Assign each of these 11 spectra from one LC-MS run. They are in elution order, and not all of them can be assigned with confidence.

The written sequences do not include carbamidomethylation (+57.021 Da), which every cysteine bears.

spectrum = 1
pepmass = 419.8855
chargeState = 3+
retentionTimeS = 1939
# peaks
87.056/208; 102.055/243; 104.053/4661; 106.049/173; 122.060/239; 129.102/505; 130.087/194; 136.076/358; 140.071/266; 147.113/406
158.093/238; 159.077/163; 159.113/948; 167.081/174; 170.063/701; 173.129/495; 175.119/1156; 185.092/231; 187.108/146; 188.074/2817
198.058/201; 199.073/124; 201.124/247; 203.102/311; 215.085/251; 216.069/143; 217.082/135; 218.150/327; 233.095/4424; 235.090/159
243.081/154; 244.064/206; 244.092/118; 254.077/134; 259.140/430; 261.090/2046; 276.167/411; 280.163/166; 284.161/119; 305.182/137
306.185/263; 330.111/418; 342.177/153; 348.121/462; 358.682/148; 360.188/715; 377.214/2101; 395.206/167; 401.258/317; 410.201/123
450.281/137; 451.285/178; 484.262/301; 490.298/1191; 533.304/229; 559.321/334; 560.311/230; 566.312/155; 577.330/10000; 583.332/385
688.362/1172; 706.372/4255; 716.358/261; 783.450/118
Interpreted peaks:
y_1	175.119
y_4	484.262
y_5	583.332
y_7	783.450
b_2	187.108
y_1-NH3	158.093
y_5-NH3	566.312
a_2	159.113
N immonium	87.056
Assignment: SVSSNSIVHTAR
Chance of being right: 85%
Not ruled out: none in contention
Looks chimeric with: MESITTR (2+), giving b_2 261.090, y_2 276.167, b_3 348.121, y_3 377.214, y_4 490.298, y_5 577.330, y_6 706.372

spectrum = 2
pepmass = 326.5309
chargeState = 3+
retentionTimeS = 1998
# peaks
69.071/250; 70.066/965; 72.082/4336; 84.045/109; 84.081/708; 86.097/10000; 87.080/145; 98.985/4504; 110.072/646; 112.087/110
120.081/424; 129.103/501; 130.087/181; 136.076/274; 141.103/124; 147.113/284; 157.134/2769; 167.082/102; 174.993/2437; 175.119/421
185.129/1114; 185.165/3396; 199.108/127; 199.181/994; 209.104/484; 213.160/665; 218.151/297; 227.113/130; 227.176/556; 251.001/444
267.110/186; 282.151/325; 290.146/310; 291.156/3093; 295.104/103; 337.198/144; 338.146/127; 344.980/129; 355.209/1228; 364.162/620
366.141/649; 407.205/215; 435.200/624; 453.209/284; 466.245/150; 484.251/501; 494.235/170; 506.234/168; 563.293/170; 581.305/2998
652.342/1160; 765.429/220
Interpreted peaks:
y_1	147.113
y_2	218.151
y_3	355.209
y_4	484.251
y_5	581.305
y_5^2+	291.156
y_6	652.342
y_7	765.429
b_2	213.160
y_1-H2O	129.103
y_1-NH3	130.087
y_3-H2O	337.198
y_4-H2O	466.245
y_5-H2O	563.293
y_5-H2O^2+	282.151
a_2	185.165
internal LA-CO	157.134
internal LA	185.129
internal IL-CO	199.181
internal HA	209.104
internal IL	227.176
internal EH	267.110
internal EHA	338.146
internal PEH	364.162
internal APEH	435.200
P immonium	70.066
V immonium	72.082
E-H2O immonium	84.045
K-NH3 immonium	84.081
L/I immonium	86.097
H immonium	110.072
Assignment: VILAPEHAK
Chance of being right: 99%
Not ruled out: none in contention

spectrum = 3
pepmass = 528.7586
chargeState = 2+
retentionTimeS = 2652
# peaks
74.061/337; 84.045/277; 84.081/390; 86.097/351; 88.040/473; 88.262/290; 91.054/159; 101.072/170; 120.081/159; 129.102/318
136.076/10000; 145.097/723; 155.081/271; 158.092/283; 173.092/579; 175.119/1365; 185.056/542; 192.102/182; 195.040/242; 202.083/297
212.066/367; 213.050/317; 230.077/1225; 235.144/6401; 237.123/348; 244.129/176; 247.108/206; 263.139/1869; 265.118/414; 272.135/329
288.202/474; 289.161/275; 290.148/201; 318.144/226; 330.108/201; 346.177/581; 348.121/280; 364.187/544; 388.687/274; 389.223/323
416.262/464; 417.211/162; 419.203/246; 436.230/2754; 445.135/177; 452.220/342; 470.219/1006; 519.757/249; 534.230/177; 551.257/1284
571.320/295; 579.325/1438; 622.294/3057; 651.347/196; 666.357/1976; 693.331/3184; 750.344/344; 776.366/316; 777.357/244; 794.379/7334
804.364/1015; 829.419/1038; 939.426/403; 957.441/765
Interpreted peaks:
y_1	175.119
y_2	289.161
y_3	436.230
y_4	551.257
y_5	622.294
y_6	693.331
y_7	794.379
y_8	957.441
b_2	263.139
b_3	364.187
y_1-NH3	158.092
y_2-NH3	272.135
y_3-NH3	419.203
y_4-NH3	534.230
y_7-H2O	776.366
y_7-NH3	777.357
y_7-H2O^2+	388.687
y_8-H2O	939.426
y_8-H2O^2+	470.219
b_3-H2O	346.177
b_4-H2O	417.211
b_7-H2O	750.344
a_2	235.144
p-H2O^2+	519.757
internal TA-CO	145.097
internal TA-H2O	155.081
internal TA	173.092
internal YT-CO	237.123
internal TAA	244.129
internal YT-H2O	247.108
internal YT	265.118
T immonium	74.061
D immonium	88.040
F immonium	120.081
Y immonium	136.076
Assignment: VYTAADFNR
Chance of being right: 99%
Not ruled out: none in contention
Looks chimeric with: DNYSYQLR (2+), giving b_2 230.077, y_2 288.202, y_3 416.262, y_4 579.325, y_5 666.357, y_6 829.419

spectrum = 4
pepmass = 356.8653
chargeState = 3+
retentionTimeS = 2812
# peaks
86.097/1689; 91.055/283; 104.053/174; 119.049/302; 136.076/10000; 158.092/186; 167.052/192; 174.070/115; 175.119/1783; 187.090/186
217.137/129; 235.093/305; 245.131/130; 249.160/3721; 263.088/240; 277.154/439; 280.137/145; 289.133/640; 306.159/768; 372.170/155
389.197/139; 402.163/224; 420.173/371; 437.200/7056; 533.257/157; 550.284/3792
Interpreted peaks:
L/I immonium	86.097
Assignment: LTAWVDHVK
Chance of being right: 60%
Not ruled out: none in contention

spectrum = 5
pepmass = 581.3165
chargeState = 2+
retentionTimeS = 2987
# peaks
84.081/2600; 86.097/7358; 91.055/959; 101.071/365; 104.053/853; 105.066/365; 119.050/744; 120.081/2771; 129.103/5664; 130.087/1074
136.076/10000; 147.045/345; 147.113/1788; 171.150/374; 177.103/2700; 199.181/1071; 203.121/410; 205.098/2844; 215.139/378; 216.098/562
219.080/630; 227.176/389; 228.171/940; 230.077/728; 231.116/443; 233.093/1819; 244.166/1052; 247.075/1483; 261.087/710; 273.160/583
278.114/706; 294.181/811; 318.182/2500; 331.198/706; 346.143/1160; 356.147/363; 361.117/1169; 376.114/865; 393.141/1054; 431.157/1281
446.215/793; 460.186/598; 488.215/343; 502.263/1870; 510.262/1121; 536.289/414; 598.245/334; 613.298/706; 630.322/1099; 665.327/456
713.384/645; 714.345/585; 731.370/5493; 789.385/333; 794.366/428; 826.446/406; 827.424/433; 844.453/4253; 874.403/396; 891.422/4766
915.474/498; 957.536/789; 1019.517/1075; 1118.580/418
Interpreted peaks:
y_1	147.113
y_2	244.166
y_3	331.198
y_5	502.263
y_6	630.322
y_7	731.370
y_8	844.453
y_9	957.536
b_2	205.098
b_3	318.182
y_1-H2O	129.103
y_1-NH3	130.087
y_6-NH3	613.298
y_7-NH3	714.345
y_8-H2O	826.446
y_8-NH3	827.424
a_2	177.103
internal II-CO	199.181
internal IT	215.139
internal II	227.176
K-NH3 immonium	84.081
L/I immonium	86.097
Q immonium	101.071
F immonium	120.081
Assignment: GFIITQGNSPK
Chance of being right: 99%
Not ruled out: none in contention
Looks chimeric with: YNDMVVKPEENGAFK (3+), giving b_2 278.114, y_2 294.181, b_3 393.141, y_6 665.327, y_7 794.366, y_8 891.422, y_9 1019.517, y_10 1118.580

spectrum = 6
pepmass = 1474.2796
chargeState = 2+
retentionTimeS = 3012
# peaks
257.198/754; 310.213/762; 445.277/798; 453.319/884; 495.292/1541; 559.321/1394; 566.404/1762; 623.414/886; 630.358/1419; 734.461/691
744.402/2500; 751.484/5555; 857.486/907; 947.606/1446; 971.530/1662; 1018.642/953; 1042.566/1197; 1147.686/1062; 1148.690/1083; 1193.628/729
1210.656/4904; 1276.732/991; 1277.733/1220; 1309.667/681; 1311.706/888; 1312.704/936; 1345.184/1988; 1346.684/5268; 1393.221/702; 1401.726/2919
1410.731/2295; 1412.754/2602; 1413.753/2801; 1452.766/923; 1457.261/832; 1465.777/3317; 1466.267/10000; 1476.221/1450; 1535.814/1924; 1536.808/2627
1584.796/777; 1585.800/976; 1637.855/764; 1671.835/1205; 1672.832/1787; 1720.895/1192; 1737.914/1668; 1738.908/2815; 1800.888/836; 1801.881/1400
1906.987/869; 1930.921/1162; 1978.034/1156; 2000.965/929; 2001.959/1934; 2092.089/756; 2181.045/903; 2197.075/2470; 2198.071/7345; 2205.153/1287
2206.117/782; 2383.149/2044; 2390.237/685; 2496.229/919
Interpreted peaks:
y_4	445.277
y_5	559.321
y_6	630.358
y_7	744.402
y_8	857.486
y_9	971.530
y_10	1042.566
y_12	1210.656
y_13	1311.706
y_14	1412.754
y_16	1584.796
y_17	1671.835
y_18	1800.888
y_20	2000.965
y_22	2197.075
b_2	257.198
b_4	453.319
b_5	566.404
b_7	751.484
b_9	947.606
b_10	1018.642
b_11	1147.686
b_12	1276.732
b_15	1535.814
b_17	1737.914
y_12-NH3	1193.628
y_28-NH3^2+	1401.726
b_7-NH3	734.461
p-NH3^2+	1465.777
internal PVL	310.213
internal PVLGQ	495.292
b_11 isotope	1148.690
b_12 isotope	1277.733
y_13 isotope	1312.704
y_14 isotope	1413.753
p-NH3^2+ isotope	1466.267
b_15 isotope	1536.808
y_16 isotope	1585.800
y_17 isotope	1672.832
b_17 isotope	1738.908
y_18 isotope	1801.881
y_20 isotope	2001.959
Assignment: KKPVLGQPVAEESGDTTPAANINANNAIK
Chance of being right: 99%
Not ruled out: none in contention

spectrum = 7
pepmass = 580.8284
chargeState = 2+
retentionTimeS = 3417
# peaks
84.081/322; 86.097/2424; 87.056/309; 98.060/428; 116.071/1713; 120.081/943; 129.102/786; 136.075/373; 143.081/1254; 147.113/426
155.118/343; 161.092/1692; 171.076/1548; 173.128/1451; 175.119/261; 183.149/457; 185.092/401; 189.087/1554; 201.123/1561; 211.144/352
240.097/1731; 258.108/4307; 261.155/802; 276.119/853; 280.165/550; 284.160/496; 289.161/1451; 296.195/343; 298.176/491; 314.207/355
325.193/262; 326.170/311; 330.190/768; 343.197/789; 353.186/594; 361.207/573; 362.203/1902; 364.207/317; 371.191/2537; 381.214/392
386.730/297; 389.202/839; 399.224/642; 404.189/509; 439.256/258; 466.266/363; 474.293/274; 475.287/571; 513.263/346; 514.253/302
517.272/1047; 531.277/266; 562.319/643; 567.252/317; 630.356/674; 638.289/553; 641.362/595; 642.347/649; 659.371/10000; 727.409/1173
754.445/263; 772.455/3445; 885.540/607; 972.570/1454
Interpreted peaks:
y_1	147.113
y_2	261.155
y_3	362.203
y_4	475.287
y_5	562.319
y_6	659.371
y_6^2+	330.190
y_7	772.455
y_7^2+	386.730
y_8	885.540
y_9	972.570
b_2	189.087
b_3	276.119
b_4	389.202
y_1-H2O	129.102
y_6-H2O	641.362
y_6-NH3	642.347
y_7-H2O	754.445
b_2-H2O	171.076
b_3-H2O	258.108
b_4-H2O	371.191
a_2	161.092
a_4	361.207
internal SI-CO	173.128
internal LP-CO	183.149
internal PS	185.092
internal SI	201.123
internal LP	211.144
internal LPS-H2O	280.165
internal SIL-H2O	296.195
internal LPS	298.176
internal SIL	314.207
internal PSIT	399.224
internal PSITN	513.263
K-NH3 immonium	84.081
L/I immonium	86.097
N immonium	87.056
Assignment: STSILPSITNK
Chance of being right: 99%
Not ruled out: none in contention

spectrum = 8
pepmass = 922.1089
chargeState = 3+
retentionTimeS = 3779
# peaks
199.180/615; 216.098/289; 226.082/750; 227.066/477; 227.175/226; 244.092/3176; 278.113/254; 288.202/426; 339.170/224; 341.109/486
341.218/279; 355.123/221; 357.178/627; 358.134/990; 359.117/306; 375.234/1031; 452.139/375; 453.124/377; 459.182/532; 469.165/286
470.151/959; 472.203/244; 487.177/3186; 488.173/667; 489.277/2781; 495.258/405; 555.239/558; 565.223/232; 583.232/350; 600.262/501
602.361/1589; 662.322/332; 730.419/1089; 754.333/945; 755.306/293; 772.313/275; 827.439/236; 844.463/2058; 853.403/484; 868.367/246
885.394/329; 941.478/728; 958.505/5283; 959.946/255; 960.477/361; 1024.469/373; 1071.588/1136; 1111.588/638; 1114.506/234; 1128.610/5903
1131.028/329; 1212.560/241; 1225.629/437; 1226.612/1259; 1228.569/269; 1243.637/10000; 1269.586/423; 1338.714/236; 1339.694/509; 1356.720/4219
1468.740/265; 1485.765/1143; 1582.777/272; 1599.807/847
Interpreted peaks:
y_4	495.258
y_7	754.333
y_8	853.403
y_10	1114.506
y_11	1228.569
y_17^2+	959.946
y_18^2+	1024.469
y_20^2+	1131.028
y_21^2+	1212.560
y_22^2+	1269.586
b_2	227.175
b_3	341.218
a_2	199.180
Assignment: LINYNVEYNGLDKNNFVGSDGQYK
Chance of being right: 90%
Not ruled out: none in contention
Looks chimeric with: DQNEIDGLNNQINSLR (2+), giving b_2 244.092, y_2 288.202, b_3 358.134, y_3 375.234, b_4 487.177, y_4 489.277, b_5 600.262, y_5 602.361, y_6 730.419, b_7 772.313, y_7 844.463, b_8 885.394, y_8 958.505, y_9 1071.588, y_10 1128.610, y_11 1243.637, y_12 1356.720, y_13 1485.765, y_14 1599.807

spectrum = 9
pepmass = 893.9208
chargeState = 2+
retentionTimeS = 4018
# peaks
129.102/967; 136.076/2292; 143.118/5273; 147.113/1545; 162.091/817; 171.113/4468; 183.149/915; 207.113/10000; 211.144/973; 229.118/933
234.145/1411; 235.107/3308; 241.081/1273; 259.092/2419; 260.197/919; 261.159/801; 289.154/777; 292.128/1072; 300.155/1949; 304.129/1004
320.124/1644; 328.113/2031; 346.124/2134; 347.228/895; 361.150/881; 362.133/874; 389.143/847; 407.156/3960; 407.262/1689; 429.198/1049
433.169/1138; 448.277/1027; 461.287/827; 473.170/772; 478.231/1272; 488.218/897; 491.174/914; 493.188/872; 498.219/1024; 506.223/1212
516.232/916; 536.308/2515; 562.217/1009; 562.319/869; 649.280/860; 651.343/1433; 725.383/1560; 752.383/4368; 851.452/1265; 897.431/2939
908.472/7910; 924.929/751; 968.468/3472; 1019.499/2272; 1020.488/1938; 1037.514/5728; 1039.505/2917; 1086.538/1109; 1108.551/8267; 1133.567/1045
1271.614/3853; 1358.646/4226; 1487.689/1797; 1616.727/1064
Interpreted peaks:
y_1	147.113
y_2	260.197
y_3	407.262
y_4	536.308
y_6	752.383
y_7	851.452
y_8	908.472
y_9	1037.514
y_10	1108.551
y_11	1271.614
y_12	1358.646
y_13	1487.689
y_14	1616.727
b_2	171.113
b_3	300.155
b_4	429.198
b_5	516.232
y_1-H2O	129.102
y_9-H2O	1019.499
y_9-NH3	1020.488
b_5-H2O	498.219
a_2	143.118
internal VE	229.118
internal EE-H2O	241.081
internal EE	259.092
internal FI	261.159
internal EES-H2O	328.113
internal EES	346.124
Y immonium	136.076
Assignment: AVEESYAEGVTDEFIK
Chance of being right: 99%
Not ruled out: none in contention
Looks chimeric with: SFGDVPIIHNNSENLAAGDYNTLSK (3+), giving y_2 234.145, b_2 235.107, b_3 292.128, y_3 347.228, b_4 407.156, y_4 448.277, b_5 506.223, y_5 562.319, y_6 725.383, y_8 897.431, y_9 968.468, y_10 1039.505

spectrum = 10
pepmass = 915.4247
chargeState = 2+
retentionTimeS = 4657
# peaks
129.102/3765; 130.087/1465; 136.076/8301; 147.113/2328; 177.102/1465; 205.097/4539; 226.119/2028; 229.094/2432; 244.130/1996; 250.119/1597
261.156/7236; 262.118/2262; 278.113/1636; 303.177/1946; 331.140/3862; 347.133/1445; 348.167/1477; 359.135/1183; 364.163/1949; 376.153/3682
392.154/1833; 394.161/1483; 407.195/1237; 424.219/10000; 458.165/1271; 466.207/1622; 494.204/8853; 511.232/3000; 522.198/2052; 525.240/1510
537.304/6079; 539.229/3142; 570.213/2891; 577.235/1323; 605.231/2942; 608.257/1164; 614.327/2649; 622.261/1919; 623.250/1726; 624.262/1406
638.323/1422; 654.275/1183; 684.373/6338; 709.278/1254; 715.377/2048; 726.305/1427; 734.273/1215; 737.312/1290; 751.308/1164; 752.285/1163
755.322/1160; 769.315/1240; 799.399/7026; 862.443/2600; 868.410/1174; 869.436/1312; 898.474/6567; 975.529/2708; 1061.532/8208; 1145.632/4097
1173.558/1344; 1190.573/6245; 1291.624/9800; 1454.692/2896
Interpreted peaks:
y_1	147.113
y_2	261.156
y_3	424.219
y_4	537.304
y_5	684.373
y_6	799.399
y_7	898.474
y_8	1061.532
y_9	1190.573
y_10	1291.624
y_11	1454.692
b_2	205.097
b_3	262.118
b_5	539.229
b_7	769.315
y_1-H2O	129.102
y_1-NH3	130.087
y_2-NH3	244.130
y_3-NH3	407.195
y_9-NH3	1173.558
b_4-NH3	359.135
b_5-NH3	522.198
b_6-H2O	622.261
b_6-NH3	623.250
b_7-H2O	751.308
b_7-NH3	752.285
a_2	177.102
a_5	511.232
internal GGN	229.094
internal NY-CO	250.119
internal NY	278.113
internal YTE-H2O	376.153
internal GGNY	392.154
internal YTE	394.161
Y immonium	136.076
Assignment: FGGNYTEYVDFLYNK
Chance of being right: 99%
Not ruled out: none in contention

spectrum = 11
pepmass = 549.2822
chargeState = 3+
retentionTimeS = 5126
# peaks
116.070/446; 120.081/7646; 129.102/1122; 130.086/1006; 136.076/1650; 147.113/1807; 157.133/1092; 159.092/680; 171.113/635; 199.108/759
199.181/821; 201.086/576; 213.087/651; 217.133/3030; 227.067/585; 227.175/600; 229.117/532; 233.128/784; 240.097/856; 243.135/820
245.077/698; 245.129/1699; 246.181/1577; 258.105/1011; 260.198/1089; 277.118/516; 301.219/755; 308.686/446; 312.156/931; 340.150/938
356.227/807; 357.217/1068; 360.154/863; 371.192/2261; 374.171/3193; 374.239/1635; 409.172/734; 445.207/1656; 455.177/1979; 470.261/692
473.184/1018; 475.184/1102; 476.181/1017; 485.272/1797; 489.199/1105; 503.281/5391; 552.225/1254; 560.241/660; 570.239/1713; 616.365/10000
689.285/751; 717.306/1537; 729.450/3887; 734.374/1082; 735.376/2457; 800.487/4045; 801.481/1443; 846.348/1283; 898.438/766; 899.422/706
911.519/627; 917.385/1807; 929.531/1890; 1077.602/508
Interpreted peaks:
y_1	147.113
y_2	246.181
y_3	374.239
y_4	503.281
y_5	616.365
y_5^2+	308.686
y_6	729.450
y_7	800.487
y_8	929.531
b_2	245.077
b_4	473.184
b_5	570.239
b_6	717.306
b_7	846.348
b_8	917.385
y_1-H2O	129.102
y_1-NH3	130.086
y_3-NH3	357.217
y_4-H2O	485.272
y_6-H2O^2+	356.227
y_8-H2O	911.519
b_2-H2O	227.067
b_3-H2O	340.150
b_4-H2O	455.177
b_5-H2O	552.225
internal II-CO	199.181
internal EA	201.086
internal DP	213.087
internal PF-CO	217.133
internal II	227.175
internal DI	229.117
internal IE	243.135
internal PF	245.129
internal FE	277.118
internal DPF	360.154
internal IEQ	371.192
internal PFE	374.171
internal PFEA	445.207
internal IEQV	470.261
internal DPFE	489.199
F immonium	120.081
Assignment: EDIDPFEAIIEQVK
Chance of being right: 99%
Not ruled out: none in contention

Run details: Derived from Segatella baroniae B14. Protein extraction, SDS-PAGE, in-gel tryptic digest, STAGE tips; nano-LC (C18, 110 min gradient) on Q Exactive HF-X, label-free quantification with MaxQuant. The peptides result from digestion with trypsin. Fragmentation was carried out by HCD.